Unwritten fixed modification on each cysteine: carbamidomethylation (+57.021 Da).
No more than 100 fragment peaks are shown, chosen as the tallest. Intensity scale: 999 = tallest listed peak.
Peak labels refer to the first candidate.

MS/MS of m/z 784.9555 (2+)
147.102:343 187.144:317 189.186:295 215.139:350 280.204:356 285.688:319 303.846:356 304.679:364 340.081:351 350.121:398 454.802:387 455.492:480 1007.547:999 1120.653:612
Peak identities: a2 (187.14), b2 (215.14), b11 (1007.55), b12 (1120.65)
Call: TLGVNPPGSALLFVIA [25%]

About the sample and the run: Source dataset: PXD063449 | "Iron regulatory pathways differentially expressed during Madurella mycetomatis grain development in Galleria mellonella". The biological material was derived from Madurella mycetomatis. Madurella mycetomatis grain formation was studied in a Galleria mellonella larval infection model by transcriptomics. The sample: strain: MM55; material: mycelia; treatment: iron limitation; time: 7 days; medium: iron-deplete yeast nitrogen base with glucose and glutamine, pH 6.5; extract: SDS lysate, FASP tryptic digest. Proteins were digested with trypsin. The instrument in this experiment was Q Exactive; ions were fragmented by HCD.